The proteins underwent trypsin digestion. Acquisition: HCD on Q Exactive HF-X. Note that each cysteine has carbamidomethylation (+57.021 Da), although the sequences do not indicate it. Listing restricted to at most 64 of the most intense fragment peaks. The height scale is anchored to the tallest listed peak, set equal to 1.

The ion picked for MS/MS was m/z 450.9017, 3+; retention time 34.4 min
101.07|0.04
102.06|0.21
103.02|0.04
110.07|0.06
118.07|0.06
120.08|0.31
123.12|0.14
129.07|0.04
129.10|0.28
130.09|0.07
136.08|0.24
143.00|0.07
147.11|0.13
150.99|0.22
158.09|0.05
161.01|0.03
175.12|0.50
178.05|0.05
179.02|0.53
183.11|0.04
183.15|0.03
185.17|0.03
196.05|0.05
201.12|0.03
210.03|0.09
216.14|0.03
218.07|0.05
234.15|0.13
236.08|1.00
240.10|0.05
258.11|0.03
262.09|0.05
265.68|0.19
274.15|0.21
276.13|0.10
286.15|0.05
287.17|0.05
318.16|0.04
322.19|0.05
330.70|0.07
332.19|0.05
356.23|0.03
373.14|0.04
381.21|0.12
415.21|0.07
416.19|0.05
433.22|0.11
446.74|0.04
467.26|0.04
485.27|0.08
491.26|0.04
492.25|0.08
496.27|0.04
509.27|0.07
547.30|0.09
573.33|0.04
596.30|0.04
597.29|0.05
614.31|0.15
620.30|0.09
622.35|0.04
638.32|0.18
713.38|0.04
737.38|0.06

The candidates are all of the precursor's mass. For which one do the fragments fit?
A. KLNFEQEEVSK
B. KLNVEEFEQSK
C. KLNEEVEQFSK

C fits best. Matched b and y ion counts: 3 for A, 5 for B and 10 for C.

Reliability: near certain, 99%
Peak assignments:
101.07 immonium Q
102.06 immonium E
120.08 immonium F
129.10 y1-H2O
130.09 y1-NH3
147.11 y1
216.14 y2-H2O
234.15 y2
356.23 b3
373.14 internal NEE
381.21 y3
467.26 b4-H2O
485.27 b4
491.26 y4-H2O
492.25 y4-NH3
509.27 y4
596.30 b5-H2O
597.29 b5-NH3
614.31 b5
620.30 y5-H2O
638.32 y5
713.38 b6
737.38 y6